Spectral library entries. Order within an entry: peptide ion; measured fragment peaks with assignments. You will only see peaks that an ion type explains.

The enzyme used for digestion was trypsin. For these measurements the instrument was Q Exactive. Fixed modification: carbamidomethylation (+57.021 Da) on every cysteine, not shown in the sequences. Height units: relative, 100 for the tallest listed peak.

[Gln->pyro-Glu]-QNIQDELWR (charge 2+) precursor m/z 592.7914
101.071/25 [immonium Q]
159.092/40 [immonium W]
175.120/100 [y1]
209.056/10 [b2-NH3]
226.083/27 [b2]
311.171/43 [a3]
339.168/20 [b3]
344.174/11 [y2-NH3]
361.199/43 [y2]
474.282/51 [y3]
603.328/65 [y4]
718.349/99 [y5]
828.393/11 [y6-H2O]
829.382/42 [y6-NH3]
846.407/47 [y6]
Posterior probability: 0.99

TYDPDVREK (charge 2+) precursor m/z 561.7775
129.102/10 [y1-H2O]
130.086/6 [y1-NH3]
136.076/26 [immonium Y]
147.113/4 [y1]
213.087/2 [int. DP]
237.124/100 [a2]
265.117/6 [b2]
279.097/9 [int. YD]
372.206/3 [y6++]
380.147/5 [b3]
531.327/55 [y4]
646.359/4 [y5]
743.403/58 [y6]
858.422/5 [y7]
Posterior probability: 0.99